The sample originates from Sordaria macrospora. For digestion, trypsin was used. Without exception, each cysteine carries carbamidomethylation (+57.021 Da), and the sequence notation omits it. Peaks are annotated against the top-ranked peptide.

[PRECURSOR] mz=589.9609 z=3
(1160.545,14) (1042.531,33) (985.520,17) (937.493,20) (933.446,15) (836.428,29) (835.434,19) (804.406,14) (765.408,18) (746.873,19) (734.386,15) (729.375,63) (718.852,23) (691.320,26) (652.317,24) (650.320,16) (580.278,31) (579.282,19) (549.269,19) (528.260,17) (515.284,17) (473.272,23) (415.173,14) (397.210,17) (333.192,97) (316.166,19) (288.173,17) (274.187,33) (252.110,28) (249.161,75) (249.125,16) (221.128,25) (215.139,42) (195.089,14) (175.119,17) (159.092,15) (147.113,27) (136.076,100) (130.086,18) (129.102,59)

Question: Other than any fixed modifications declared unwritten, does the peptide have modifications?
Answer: No.

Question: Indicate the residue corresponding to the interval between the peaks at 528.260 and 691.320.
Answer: Taking the difference yields 163.060, in agreement with tyrosine (Y), residue mass 163.063.

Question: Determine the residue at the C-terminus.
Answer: K (lysine).

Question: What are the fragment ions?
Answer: 147.113 (y1 +K), 333.192 (y2 +W), 549.269 (y4 +TD), 734.386 (y6 +GK), 835.434 (y7 +T), 528.260 (b4), 691.320 (b5 +Y), 804.406 (b6 +L), 933.446 (b7 +E), 129.102 (y1-18), 130.086 (y1-17), 316.166 (y2-17), 652.317 (b11-17^2), 249.161 (a2), 252.110 (int NH), 415.173 (int NHY), 136.076 (immonium Y), 159.092 (immonium W)

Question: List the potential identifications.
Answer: YINHYLETGKTDWK [99%]

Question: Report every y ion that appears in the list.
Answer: y1, y2, y4, y6 and y7.

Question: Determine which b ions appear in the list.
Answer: b4, b5, b6 and b7.

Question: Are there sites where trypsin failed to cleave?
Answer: The sequence shows 1: after K10.